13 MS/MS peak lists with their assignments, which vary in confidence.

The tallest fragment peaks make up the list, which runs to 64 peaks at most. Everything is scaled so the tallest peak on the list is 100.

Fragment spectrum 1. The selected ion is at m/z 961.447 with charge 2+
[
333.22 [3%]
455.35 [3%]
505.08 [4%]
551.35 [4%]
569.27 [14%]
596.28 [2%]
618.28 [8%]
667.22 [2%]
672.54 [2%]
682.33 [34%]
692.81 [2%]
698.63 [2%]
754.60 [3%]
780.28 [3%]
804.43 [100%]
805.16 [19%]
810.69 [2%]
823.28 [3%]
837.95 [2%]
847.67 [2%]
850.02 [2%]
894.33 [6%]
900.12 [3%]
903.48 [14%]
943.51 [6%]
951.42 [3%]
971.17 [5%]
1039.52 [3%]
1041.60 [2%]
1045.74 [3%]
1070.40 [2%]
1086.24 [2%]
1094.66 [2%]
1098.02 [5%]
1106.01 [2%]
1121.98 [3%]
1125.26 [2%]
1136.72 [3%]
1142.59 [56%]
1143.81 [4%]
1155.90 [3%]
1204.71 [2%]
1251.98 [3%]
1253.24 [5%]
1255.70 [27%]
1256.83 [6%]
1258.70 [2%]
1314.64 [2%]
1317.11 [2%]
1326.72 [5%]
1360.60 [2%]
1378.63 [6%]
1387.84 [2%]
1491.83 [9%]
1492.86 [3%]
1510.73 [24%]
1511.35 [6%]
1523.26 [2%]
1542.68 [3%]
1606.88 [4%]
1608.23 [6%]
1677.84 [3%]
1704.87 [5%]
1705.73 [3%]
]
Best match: S(+79.97)M(+15.99)PPSALPDEELLLDAK (confidence 99%)
Monoisotopic mass: 1920.8792 Da
Share of listed intensity explained: 67%
Neutral mass: 1920.879 Da
Assigned peaks: y(3) 333.22, b(6)-H3PO4 569.27, b(5) 596.28, b(6) 667.22, y(6) 672.54, b(7)-H3PO4 682.33, b(7) 780.28, y(15)^2 804.43, b(9)-H3PO4 894.33, y(9) 1045.74, y(10) 1142.59, y(11) 1255.70, y(11) 13C 1256.83, y(12) 1326.72, b(13)-H3PO4 1378.63, b(14)-H3PO4 1491.83, y(14) 1510.73, b(15)-H3PO4 1606.88, b(16)-H3PO4 1677.84, b(15) 1704.87, b(15) 13C 1705.73

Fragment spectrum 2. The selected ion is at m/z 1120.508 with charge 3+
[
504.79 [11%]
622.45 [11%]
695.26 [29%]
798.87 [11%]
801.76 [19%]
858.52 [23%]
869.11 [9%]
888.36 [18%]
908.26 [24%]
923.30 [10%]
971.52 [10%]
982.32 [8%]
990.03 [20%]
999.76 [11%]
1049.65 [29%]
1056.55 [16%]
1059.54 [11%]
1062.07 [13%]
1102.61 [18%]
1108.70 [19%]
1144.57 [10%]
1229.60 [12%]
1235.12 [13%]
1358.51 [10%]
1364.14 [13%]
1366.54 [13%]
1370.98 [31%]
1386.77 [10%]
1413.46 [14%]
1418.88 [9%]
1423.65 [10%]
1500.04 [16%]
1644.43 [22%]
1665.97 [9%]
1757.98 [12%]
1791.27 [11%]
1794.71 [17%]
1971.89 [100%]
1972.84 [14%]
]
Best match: AVAESAVDVES(+79.97)YVDELDVPM(+15.99)AESTPLAAAGEK (confidence 40%); else AVAESAVDVESY(+79.97)VDELDVPM(+15.99)AESTPLAAAGEK (confidence 15%); else anything else (confidence 45%)
The fragments leave the site open.
Neutral mass: 3358.502 Da
Assigned peaks, assuming the first: y(14)^2 695.26, y(16)^2 801.76, y(17)^2 858.52, b(17)-H3PO4^2 888.36, y(18)^2 923.30, b(10) 971.52, y(11)-NH3 1056.55, b(20)-H3PO4^2 1059.54, y(21)-H2O^2 1102.61, b(20)^2 1108.70, y(12) 1144.57, b(26)-H3PO4^2 or y(25)-NH3^2 1358.51, y(25)^2 1366.54, b(16) 1757.98, b(18) 1971.89, b(18) 13C 1972.84

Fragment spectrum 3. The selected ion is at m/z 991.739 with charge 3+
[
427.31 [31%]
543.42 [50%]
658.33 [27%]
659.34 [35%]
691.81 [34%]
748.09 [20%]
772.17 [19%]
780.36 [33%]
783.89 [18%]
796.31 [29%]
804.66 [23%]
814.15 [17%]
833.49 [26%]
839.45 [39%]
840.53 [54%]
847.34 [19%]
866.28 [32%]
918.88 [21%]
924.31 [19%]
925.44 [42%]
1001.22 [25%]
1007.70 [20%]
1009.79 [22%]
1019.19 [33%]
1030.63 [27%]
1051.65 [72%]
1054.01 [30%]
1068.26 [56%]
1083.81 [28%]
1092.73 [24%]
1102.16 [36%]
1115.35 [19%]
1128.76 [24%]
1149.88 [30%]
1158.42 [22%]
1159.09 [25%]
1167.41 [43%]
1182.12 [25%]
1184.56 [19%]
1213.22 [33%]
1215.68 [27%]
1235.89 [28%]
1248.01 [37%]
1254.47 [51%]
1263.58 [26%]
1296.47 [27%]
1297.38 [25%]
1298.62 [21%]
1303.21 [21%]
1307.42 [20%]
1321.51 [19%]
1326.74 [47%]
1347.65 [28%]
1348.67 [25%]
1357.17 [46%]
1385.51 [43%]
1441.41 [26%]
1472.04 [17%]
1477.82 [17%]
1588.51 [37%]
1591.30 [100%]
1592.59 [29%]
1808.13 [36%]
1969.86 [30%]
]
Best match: (+42.01)-ASLLNANLPS(+79.97)DEDESEDDDYDPLADK (confidence 70%); else (+42.01)-ASLLNANLPSDEDES(+79.97)EDDDYDPLADK (confidence 15%); else anything else (confidence 15%)
The fragments leave the site open.
Neutral mass: 2972.195 Da
Assigned peaks, assuming the first: b(4) 427.31, y(5) 543.42, y(6) 658.33, y(12)^2 691.81, b(14)^2 796.31, y(14)^2 814.15, b(8) 839.45, y(9) 1051.65, y(18)^2 or b(19)-H2O^2 1068.26, b(20)^2 1158.42, b(21)-H3PO4^2 1167.41, b(22)-H3PO4^2 1215.68, b(24)-H3PO4^2 1307.42, b(23)^2 or y(23)-H2O^2 1321.51, b(12) 1347.65, b(12) 13C 1348.67

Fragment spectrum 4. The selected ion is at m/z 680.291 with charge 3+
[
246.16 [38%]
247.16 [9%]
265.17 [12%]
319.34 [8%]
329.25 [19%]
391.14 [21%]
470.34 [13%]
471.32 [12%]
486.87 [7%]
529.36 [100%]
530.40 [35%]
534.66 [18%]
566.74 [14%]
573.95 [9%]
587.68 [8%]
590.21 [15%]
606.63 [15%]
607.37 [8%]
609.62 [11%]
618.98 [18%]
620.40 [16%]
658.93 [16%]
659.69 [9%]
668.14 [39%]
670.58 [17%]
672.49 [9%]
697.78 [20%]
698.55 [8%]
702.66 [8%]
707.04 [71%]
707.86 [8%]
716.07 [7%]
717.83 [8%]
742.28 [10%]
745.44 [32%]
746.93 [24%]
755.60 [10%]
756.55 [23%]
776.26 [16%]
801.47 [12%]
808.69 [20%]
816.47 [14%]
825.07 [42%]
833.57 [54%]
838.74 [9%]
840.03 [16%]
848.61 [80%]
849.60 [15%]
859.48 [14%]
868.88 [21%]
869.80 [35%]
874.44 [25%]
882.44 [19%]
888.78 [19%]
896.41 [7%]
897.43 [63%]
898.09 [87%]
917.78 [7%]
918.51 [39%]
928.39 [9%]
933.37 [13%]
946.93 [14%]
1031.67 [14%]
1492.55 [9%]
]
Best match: FGADS(+79.97)M(+15.99)PHILESEPADAR (confidence 98%)
Monoisotopic mass: 2037.8503 Da
Share of listed intensity explained: 54%
Neutral mass: 2037.851 Da
Assigned peaks: y(2) 246.16, y(5)^2 265.17, b(4) 391.14, b(8)^2 470.34, y(5) 529.36, y(5) 13C 530.40, y(12)-H2O^2 658.93, y(12)^2 668.14, b(13)-H3PO4^2 707.04, y(7) 745.44, b(13)-H2O^2 746.93, b(14)-H3PO4^2 or b(13)^2 755.60, y(14)^2 825.07, y(15)-H3PO4^2 833.57, b(15)^2 840.03, b(16)-H3PO4^2 848.61, y(16)-H3PO4^2 868.88, y(8) 874.44, y(15)^2 882.44, b(16)^2 897.43, y(16)^2 917.78, b(17)^2 933.37

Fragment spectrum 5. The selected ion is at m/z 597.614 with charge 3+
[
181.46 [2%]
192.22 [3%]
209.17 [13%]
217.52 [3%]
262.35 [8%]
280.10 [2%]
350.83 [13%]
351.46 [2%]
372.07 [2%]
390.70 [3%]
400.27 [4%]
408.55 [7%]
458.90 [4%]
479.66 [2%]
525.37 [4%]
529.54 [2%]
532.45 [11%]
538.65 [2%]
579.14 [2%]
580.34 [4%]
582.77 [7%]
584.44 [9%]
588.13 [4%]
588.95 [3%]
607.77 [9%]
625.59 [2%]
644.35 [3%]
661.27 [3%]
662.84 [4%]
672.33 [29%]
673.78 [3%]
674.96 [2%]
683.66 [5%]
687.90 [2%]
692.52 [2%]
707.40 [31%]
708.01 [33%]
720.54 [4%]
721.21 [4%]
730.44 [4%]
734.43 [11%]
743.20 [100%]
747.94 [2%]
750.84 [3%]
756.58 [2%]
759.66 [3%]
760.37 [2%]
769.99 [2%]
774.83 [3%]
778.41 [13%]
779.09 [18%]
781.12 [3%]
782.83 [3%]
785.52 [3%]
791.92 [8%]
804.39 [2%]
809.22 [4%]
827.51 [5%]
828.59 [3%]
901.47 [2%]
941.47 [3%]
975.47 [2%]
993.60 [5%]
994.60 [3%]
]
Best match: HAAAGAAGSLADTARQS(+79.97)R (confidence 75%); else HAAAGAAGSLADT(+79.97)ARQSR (confidence 20%)
The fragments leave the site open.
Neutral mass: 1789.820 Da
Assigned peaks, assuming the first: b(2) 209.17, b(3)-H2O 262.35, b(3) 280.10, y(6)-H3PO4^2 350.83, b(7)-H2O 532.45, y(14)-H3PO4^2 672.33, y(13)^2 692.52, y(15)-H3PO4^2 707.40, y(16)-H3PO4^2 743.20, y(15)^2 756.58, y(17)-H3PO4^2 778.41, y(16)^2 791.92, y(17)^2 827.51, b(12) 993.60, b(12) 13C 994.60

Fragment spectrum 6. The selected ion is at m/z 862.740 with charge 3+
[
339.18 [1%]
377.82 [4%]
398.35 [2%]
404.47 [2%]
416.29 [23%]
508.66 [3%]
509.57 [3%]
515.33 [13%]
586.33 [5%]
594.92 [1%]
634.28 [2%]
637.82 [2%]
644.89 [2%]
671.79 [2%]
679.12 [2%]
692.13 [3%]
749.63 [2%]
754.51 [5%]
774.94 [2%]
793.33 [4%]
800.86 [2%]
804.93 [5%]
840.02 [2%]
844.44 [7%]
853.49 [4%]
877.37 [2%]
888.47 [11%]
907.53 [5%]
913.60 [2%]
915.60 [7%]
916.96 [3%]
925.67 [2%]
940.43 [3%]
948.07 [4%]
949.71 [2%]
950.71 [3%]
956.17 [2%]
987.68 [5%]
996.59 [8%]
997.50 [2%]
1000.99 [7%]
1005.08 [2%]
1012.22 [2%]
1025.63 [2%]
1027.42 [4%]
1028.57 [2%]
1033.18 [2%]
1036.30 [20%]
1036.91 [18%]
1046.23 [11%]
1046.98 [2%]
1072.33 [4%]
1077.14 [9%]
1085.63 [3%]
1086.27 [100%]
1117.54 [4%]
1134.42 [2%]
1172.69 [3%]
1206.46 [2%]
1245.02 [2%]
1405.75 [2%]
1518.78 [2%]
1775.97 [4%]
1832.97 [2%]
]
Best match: ELPPAALSGAS(+79.97)DSELQEGPAAVPSGR (confidence 55%); else ELPPAALSGASDS(+79.97)ELQEGPAAVPSGR (confidence 25%); else ELPPAALS(+79.97)GASDSELQEGPAAVPSGR (confidence 10%)
The fragments leave the site open.
Neutral mass: 2585.198 Da
Assigned peaks, assuming the first: y(8)^2 377.82, y(4) 416.29, y(5) 515.33, y(6) 586.33, y(8) 754.51, b(16)-H3PO4^2 774.94, b(17)^2 888.47, b(10) 907.53, y(10) 940.43, y(19)^2 948.07, b(21)-H3PO4^2 987.68, b(20)^2 1000.99, b(21)-H2O^2 1027.42, b(21)^2 1036.30, b(22)-H2O^2 1077.14, b(23)-H3PO4^2 1085.63, b(22)^2 1086.27, y(24)^2 1172.69, b(14) 1405.75, b(15) 1518.78, b(17) 1775.97

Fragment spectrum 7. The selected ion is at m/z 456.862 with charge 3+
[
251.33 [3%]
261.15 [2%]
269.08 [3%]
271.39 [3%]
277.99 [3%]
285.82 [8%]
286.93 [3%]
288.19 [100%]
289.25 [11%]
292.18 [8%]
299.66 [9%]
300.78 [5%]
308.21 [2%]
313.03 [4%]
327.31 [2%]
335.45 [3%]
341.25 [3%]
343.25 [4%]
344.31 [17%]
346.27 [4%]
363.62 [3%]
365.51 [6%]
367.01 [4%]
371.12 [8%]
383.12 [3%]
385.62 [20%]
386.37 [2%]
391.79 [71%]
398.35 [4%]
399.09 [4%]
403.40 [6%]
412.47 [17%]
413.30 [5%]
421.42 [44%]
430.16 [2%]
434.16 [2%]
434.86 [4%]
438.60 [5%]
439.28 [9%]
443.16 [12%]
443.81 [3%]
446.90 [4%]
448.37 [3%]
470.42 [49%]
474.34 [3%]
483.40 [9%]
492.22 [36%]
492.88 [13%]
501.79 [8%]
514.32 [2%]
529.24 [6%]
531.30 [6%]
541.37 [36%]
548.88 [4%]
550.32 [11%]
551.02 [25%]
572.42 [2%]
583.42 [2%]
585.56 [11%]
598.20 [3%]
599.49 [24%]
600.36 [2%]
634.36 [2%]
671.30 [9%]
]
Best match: TS(+79.97)FRVS(+79.97)QDLR (confidence 95%); else T(+79.97)SFRVS(+79.97)QDLR (confidence 5%)
The fragments leave the site open.
Monoisotopic mass: 1367.5636 Da
Share of listed intensity explained: 34%
Neutral mass: 1367.564 Da
Assigned peaks, assuming the first: b(2) 269.08, y(2) 288.19, b(7)-H3PO4^2 434.86, b(4)-H3PO4 474.34, b(8)-H3PO4^2 492.22, y(4) 531.30, b(8)^2 541.37, b(9)-H3PO4^2 548.88, y(8)^2 551.02, y(9)-H3PO4^2 585.56, b(5) 671.30

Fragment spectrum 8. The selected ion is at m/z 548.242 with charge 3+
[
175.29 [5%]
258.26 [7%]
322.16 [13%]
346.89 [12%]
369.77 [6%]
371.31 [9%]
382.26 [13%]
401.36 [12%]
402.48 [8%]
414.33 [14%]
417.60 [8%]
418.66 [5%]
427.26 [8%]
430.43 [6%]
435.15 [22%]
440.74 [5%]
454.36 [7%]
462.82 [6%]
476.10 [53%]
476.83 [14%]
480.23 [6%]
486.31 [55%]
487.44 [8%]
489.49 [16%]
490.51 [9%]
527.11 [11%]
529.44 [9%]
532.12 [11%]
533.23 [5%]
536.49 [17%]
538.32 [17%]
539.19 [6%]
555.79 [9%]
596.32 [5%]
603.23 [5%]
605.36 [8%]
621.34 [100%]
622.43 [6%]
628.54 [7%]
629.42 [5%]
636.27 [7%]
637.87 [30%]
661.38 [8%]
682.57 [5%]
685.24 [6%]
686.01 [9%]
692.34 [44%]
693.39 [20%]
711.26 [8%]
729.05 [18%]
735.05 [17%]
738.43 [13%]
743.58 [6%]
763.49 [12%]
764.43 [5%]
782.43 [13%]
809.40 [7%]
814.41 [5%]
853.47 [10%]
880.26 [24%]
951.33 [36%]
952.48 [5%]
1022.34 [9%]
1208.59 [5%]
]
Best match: DASLS(+79.97)PSAAAAADLM(+15.99)R (confidence 90%); else DASLSPS(+79.97)AAAAADLM(+15.99)R (confidence 10%)
The fragments leave the site open.
Monoisotopic mass: 1641.7070 Da
Share of listed intensity explained: 64%
Neutral mass: 1641.704 Da
Assigned peaks, assuming the first: y(1) 175.29, y(2) 322.16, y(6)^2 346.89, y(7)^2 382.26, y(8)^2 417.60, b(10)-H3PO4^2 427.26, y(3) 435.15, b(9)^2 440.74, b(11)-H3PO4^2 462.82, b(10)^2 476.10, y(11)-H2O^2 536.49, b(12)-H2O^2 538.32, b(13)-H3PO4^2 555.79, y(5)-H2O 603.23, y(5) 621.34, y(5) 13C 622.43, y(13)-H3PO4^2 636.27, b(14)^2 661.38, y(13)^2 685.24, y(6) 692.34, y(6) 13C 693.39, b(8)-H3PO4 711.26, y(14)^2 729.05, b(15)^2 735.05, b(7) 738.43, y(7) 763.49, b(9)-H3PO4 782.43, b(8) 809.40, b(10)-H3PO4 853.47, b(9) 880.26, b(10) 951.33, b(10) 13C 952.48, b(11) 1022.34, b(13) 1208.59

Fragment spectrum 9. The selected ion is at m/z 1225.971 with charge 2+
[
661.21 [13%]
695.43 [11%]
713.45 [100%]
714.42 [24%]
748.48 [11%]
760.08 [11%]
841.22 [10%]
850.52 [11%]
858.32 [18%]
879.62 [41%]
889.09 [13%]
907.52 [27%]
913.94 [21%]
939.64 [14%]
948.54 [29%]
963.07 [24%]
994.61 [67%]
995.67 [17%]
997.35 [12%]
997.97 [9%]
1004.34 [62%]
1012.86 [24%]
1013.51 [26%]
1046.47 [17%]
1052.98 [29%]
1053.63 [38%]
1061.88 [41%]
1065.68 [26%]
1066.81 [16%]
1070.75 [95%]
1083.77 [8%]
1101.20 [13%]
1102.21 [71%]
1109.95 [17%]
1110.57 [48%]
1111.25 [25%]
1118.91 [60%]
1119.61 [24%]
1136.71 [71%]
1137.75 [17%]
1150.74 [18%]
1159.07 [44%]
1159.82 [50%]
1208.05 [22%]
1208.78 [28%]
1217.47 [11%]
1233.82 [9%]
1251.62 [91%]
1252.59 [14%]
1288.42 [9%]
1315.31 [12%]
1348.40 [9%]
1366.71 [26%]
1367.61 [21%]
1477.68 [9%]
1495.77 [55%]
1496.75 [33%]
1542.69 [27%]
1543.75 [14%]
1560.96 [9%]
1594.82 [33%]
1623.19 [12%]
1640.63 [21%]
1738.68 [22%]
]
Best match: DDES(+79.97)S(+79.97)YVEDDAASGHPGALLSR (confidence 90%); else DDES(+79.97)SY(+79.97)VEDDAASGHPGALLSR (confidence 5%)
The fragments leave the site open.
Monoisotopic mass: 2449.9312 Da
Share of listed intensity explained: 50%
Neutral mass: 2449.927 Da
Assigned peaks, assuming the first: y(7)-H2O 695.43, y(7) 713.45, y(7) 13C 714.42, y(15)^2 748.48, y(8) 850.52, b(7)-H3PO4 858.32, y(17)^2 879.62, y(9) 907.52, y(18)-H3PO4^2 913.94, y(18)^2 963.07, y(10) 994.61, y(10) 13C 995.67, y(19)^2 or b(20)-H3PO4^2 1046.47, y(11) 1065.68, y(11) 13C 1066.81, y(20)^2 1111.25, y(12)-NH3 or y(21)-H3PO4^2 1119.61, y(12) 1136.71, y(12) 13C 1137.75, y(13) 1251.62, y(13) 13C 1252.59, b(11)-H3PO4 1288.42, b(10) 1315.31, y(14) 1366.71, y(14) 13C 1367.61, y(15) 1495.77, y(15) 13C 1496.75, y(16) 1594.82, b(15)-H3PO4 1640.63, b(15) 1738.68

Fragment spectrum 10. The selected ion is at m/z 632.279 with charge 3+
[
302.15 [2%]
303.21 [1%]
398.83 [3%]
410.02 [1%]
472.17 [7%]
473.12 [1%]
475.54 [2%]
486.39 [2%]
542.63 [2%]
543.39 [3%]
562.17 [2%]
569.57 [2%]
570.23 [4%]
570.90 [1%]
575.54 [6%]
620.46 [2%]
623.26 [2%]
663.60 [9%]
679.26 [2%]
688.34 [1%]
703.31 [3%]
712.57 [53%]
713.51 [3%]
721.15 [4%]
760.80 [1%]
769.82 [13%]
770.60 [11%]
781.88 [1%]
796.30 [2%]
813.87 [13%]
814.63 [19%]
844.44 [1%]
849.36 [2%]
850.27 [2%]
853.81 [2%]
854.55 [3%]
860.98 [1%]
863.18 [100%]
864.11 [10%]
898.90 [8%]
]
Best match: VAWDPWAGSEPGS(+79.97)GSRR (confidence 50%); else VAWDPWAGSEPGSGS(+79.97)RR (confidence 40%); else VAWDPWAGS(+79.97)EPGSGSRR (confidence 5%)
The fragments leave the site open.
Neutral mass: 1893.815 Da
Assigned peaks, assuming the first: y(7)^2 398.83, b(4) 472.17, b(4) 13C 473.12, y(13)-H3PO4^2 or y(12)^2 663.60, y(13)-H2O^2 703.31, y(13)^2 712.57, y(14)-H3PO4^2 721.15, y(14)^2 769.82, y(15)-H3PO4^2 813.87, y(15)-H2O^2 853.81, y(15)^2 863.18

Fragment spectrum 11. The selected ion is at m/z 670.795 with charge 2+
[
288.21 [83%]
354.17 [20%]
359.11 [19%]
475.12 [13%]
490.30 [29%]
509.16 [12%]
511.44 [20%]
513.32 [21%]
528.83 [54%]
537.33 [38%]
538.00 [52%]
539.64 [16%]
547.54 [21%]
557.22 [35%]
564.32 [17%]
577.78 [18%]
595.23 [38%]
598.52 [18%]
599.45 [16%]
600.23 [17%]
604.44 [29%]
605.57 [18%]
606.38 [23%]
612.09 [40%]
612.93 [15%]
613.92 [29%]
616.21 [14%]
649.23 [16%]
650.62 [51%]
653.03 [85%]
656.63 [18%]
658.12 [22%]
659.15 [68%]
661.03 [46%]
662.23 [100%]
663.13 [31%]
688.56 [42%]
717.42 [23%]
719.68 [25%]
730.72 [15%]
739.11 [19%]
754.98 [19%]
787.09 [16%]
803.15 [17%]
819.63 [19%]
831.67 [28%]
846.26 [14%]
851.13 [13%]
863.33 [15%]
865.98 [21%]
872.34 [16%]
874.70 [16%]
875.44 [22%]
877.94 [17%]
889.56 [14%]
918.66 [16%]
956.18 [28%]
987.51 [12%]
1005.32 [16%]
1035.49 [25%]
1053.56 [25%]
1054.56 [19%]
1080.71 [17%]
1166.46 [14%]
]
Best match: APS(+79.97)SSNINSDLR (confidence 75%); else APSS(+79.97)SNINSDLR (confidence 20%)
The fragments leave the site open.
Neutral mass: 1339.575 Da
Assigned peaks, assuming the first: y(2) 288.21, y(4) 490.30, y(10)-H3PO4^2 538.00, y(5) 604.44, parent-H2O^2 662.23, y(6) 717.42, y(7) 831.67, y(8) 918.66, b(10)-H2O 1035.49, b(10) 1053.56, b(10) 13C 1054.56, b(11) 1166.46

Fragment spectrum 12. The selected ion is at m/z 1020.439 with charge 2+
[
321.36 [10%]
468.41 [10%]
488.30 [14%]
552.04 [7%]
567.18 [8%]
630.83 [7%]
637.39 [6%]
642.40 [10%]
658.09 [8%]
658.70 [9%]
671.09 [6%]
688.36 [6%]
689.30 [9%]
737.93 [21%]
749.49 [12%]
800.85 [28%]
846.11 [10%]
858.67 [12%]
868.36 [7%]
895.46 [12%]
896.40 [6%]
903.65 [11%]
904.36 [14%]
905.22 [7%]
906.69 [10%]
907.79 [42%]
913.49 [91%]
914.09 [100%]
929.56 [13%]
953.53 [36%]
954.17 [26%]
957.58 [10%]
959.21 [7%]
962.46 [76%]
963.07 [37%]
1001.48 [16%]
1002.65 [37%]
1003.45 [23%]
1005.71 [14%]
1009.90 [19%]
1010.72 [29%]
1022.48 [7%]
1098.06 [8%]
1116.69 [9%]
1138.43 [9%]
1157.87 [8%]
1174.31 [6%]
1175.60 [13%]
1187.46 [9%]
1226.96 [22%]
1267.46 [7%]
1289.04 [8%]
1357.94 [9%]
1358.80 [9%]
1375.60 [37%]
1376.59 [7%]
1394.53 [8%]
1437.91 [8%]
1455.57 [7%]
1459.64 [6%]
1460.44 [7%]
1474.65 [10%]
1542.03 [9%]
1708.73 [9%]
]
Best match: (-17.03)-QAS(+79.97)SEVSLRPTSSVFS(+79.97)SK (confidence 30%); else (-17.03)-QAS(+79.97)SEVSLRPTSS(+79.97)VFSSK (confidence 20%); else (-17.03)-QAS(+79.97)SEVSLRPTS(+79.97)SVFSSK (confidence 20%); else (-17.03)-QAS(+79.97)SEVSLRPTSSVFSS(+79.97)K (confidence 10%); else anything else (confidence 20%)
The fragments leave the site open.
Neutral mass: 2038.863 Da
Assigned peaks, assuming the first: b(6)-H3PO4 567.18, a(6) 637.39, y(13)^2 or b(14)-H2O^2 737.93, y(15)^2 846.11, y(16)^2 929.56, y(9)-H2O 1001.48, y(10) 1175.60, y(12) 1375.60, b(14)-H3PO4 1394.53, y(13) or b(14)-H2O 1474.65, b(16)-H3PO4 1708.73

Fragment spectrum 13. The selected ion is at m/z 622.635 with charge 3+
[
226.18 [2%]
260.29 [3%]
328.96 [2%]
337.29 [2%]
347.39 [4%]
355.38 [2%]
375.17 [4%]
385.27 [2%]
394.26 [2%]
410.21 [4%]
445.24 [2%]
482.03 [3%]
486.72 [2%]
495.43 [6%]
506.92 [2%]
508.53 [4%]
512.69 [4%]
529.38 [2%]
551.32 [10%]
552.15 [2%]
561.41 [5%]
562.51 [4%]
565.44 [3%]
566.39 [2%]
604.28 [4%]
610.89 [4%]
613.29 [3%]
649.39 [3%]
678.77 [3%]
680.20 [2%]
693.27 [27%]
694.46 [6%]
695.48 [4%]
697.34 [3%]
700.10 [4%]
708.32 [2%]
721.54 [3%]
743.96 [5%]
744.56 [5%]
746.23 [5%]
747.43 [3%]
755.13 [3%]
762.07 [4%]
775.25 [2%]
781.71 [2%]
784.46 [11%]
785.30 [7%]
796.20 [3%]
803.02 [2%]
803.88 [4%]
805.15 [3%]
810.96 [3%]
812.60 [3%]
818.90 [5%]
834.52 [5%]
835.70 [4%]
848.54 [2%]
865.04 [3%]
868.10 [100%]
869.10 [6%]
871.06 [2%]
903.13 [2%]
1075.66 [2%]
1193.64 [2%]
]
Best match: GLKPEPAPLS(+79.97)EYEDKL (confidence 99%)
Monoisotopic mass: 1864.8860 Da
Share of listed intensity explained: 53%
Neutral mass: 1864.883 Da
Assigned peaks: y(2) 260.29, y(3) 375.17, b(10)-H3PO4^2 486.72, b(11)-H3PO4^2 551.32, y(5)-H2O 649.39, b(7) 693.27, b(7) 13C 694.46, b(13)-H3PO4^2 697.34, b(14)-H3PO4^2 755.13, y(13)^2 784.46, b(14)^2 803.88, b(15)-H3PO4^2 818.90, b(15)^2 868.10

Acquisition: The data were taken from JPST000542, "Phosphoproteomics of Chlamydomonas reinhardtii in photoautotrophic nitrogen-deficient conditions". The proteins had been digested by trypsin. Acquired on LTQ Orbitrap. Fragments were measured at unit resolution, so match them within 0.5 m/z.